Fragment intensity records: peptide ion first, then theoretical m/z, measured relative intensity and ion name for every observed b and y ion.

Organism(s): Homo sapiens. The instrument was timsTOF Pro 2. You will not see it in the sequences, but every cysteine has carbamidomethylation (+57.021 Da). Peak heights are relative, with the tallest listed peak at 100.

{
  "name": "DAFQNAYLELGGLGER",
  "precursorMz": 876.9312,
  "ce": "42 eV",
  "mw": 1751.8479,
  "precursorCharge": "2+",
  "ions": [[304.162, 6, "y2"], [334.140, 30, "b3"], [361.183, 66, "y3"], [462.198, 41, "b4"], [474.267, 15, "y4"], [531.289, 19, "y5"], [576.241, 45, "b5"], [588.310, 63, "y6"], [647.278, 76, "b6"], [701.394, 69, "y7"], [810.342, 46, "b7"], [830.437, 71, "y8"], [923.426, 14, "b8"], [943.521, 100, "y9"], [1052.468, 20, "b9"], [1106.584, 80, "y10"], [1165.552, 16, "b10"], [1177.621, 26, "y11"], [1222.574, 11, "b11"], [1279.595, 14, "b12"], [1291.664, 24, "y12"], [1392.679, 12, "b13"], [1419.723, 15, "y13"], [1637.828, 2, "y15"]]
}

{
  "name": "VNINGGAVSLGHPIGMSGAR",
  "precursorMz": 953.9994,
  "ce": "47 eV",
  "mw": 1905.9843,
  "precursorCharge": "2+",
  "ions": [[390.210, 72, "y4"], [555.289, 22, "b6"], [578.271, 78, "y6"], [626.326, 43, "b7"], [691.356, 47, "y7"], [788.408, 100, "y8"], [925.467, 47, "y9"], [925.510, 6, "b10"], [982.489, 40, "y10"], [1095.573, 55, "y11"], [1119.591, 41, "b12"], [1182.605, 6, "y12"], [1466.753, 32, "y16"]]
}

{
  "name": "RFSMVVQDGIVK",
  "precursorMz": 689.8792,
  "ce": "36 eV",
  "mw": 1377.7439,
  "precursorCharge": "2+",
  "ions": [[246.181, 53, "y2"], [416.287, 80, "y4"], [522.249, 100, "b4"], [621.318, 49, "b5"], [659.372, 47, "y6"], [720.386, 91, "b6"], [758.441, 58, "y7"], [848.445, 55, "b7"], [857.509, 61, "y8"], [963.472, 68, "b8"], [1020.493, 51, "b9"], [1075.582, 44, "y10"], [1133.577, 37, "b10"], [1232.646, 43, "b11"]]
}

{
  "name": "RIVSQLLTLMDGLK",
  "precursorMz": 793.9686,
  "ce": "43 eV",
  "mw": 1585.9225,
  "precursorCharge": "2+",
  "ions": [[260.197, 77, "y2"], [317.218, 76, "y3"], [369.261, 73, "b3"], [432.245, 46, "y4"], [456.293, 50, "b4"], [563.286, 94, "y5"], [584.352, 49, "b5"], [676.370, 28, "y6"], [697.436, 62, "b6"], [777.417, 45, "y7"], [810.520, 84, "b7"], [890.502, 22, "y8"], [911.567, 100, "b8"], [1003.586, 29, "y9"], [1024.651, 95, "b9"], [1131.644, 40, "y10"], [1155.692, 30, "b10"], [1270.719, 12, "b11"], [1327.740, 32, "b12"], [1430.829, 29, "y13"], [1440.824, 58, "b13"]]
}

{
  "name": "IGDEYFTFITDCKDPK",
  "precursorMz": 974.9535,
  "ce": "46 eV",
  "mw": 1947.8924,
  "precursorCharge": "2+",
  "ions": [[286.140, 69, "b3"], [415.182, 58, "b4"], [578.246, 26, "b5"], [647.318, 47, "y5"], [725.314, 17, "b6"], [762.345, 20, "y6"], [826.362, 50, "b7"], [863.393, 56, "y7"], [973.430, 66, "b8"], [976.477, 52, "y8"], [1086.514, 36, "b9"], [1123.545, 100, "y9"], [1187.562, 57, "b10"], [1224.593, 34, "y10"], [1302.589, 7, "b11"], [1371.661, 39, "y11"]]
}

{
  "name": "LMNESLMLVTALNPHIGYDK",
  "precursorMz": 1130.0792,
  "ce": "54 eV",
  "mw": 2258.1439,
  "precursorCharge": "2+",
  "ions": [[245.132, 55, "b2"], [359.175, 78, "b3"], [482.225, 57, "y4"], [488.217, 55, "b4"], [575.249, 43, "b5"], [595.309, 20, "y5"], [688.333, 50, "b6"], [732.367, 40, "y6"], [819.374, 44, "b7"], [829.420, 100, "y7"], [932.458, 43, "b8"], [943.463, 73, "y8"], [1031.526, 28, "b9"], [1056.547, 31, "y9"], [1127.584, 63, "y10"], [1132.574, 33, "b10"], [1203.611, 11, "b11"], [1228.632, 75, "y11"], [1327.700, 15, "y12"], [1430.738, 14, "b13"], [1440.785, 18, "y13"], [1571.825, 38, "y14"], [1684.909, 5, "y15"]]
}

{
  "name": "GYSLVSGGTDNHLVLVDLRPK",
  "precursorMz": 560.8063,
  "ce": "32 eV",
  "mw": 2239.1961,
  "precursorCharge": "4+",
  "ions": [[421.208, 43, "b4"], [513.351, 73, "y4"], [628.378, 56, "y5"], [664.330, 6, "b7"], [709.909, 100, "y12++"], [727.446, 100, "y6"], [757.386, 55, "b15++"], [788.944, 53, "y14++"], [817.455, 58, "y15++"], [840.530, 51, "y7"], [860.971, 62, "y16++"], [939.599, 49, "y8"], [1047.553, 35, "b20++"], [1052.683, 29, "y9"]]
}

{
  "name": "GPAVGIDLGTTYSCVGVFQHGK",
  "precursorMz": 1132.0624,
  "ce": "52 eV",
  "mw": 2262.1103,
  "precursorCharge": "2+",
  "ions": [[226.119, 84, "b3"], [325.187, 30, "b4"], [341.193, 63, "y3"], [382.208, 29, "b5"], [469.252, 74, "y4"], [495.293, 28, "b6"], [610.320, 88, "b7"], [616.320, 37, "y5"], [715.389, 18, "y6"], [723.404, 100, "b8"], [772.410, 75, "y7"], [780.425, 28, "b9"], [871.478, 34, "y8"], [881.473, 22, "b10"], [982.520, 43, "b11"], [1031.509, 28, "y9"], [1118.541, 66, "y10"], [1145.584, 67, "b12"], [1281.604, 11, "y11"], [1382.652, 27, "y12"], [1483.700, 48, "y13"], [1491.715, 28, "b15"], [1540.721, 5, "y14"], [1653.805, 22, "y15"]]
}